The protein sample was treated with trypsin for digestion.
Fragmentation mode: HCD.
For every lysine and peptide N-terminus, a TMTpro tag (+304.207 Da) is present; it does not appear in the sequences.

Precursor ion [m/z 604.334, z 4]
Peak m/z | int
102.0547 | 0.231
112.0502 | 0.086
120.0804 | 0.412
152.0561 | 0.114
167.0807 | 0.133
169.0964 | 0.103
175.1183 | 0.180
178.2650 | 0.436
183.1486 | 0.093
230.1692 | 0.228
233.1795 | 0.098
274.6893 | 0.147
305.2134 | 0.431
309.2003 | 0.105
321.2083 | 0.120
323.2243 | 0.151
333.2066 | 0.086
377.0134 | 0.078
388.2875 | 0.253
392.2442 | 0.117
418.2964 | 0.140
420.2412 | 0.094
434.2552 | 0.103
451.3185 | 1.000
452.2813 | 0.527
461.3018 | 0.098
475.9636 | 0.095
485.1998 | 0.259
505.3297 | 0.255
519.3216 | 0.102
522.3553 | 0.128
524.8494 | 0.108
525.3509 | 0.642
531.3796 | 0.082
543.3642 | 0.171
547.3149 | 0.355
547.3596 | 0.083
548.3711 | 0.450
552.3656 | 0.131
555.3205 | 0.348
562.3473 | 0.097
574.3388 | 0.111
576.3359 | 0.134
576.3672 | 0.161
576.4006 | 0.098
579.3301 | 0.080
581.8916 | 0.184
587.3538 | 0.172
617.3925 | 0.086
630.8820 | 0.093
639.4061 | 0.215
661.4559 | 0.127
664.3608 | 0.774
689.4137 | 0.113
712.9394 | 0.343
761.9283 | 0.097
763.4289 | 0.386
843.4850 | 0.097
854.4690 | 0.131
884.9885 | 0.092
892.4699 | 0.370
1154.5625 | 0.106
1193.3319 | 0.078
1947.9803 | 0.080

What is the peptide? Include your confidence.
FPDVEFDIKS(+79.97)PK [99%]

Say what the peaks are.
* 451.3185 = y1
* 548.3711 = y2
* 274.6893 = y2 2+
* 574.3388 = y4 2+
* 630.8820 = y5 2+
* 761.9283 = y7 2+
* 452.2813 = b1
* 664.3608 = b3
* 763.4289 = b4
* 892.4699 = b5
* 1154.5625 = b7
* 617.3925 = y3-H3PO4
* 309.2003 = y3-H3PO4 2+
* 525.3509 = y4-H3PO4 2+
* 581.8916 = y5-H3PO4 2+
* 639.4061 = y6-H3PO4 2+
* 712.9394 = y7-H3PO4 2+
* 884.9885 = b10-H3PO4 2+
* 102.0547 = immonium E
* 120.0804 = immonium F
* 305.2134 = cleaved tag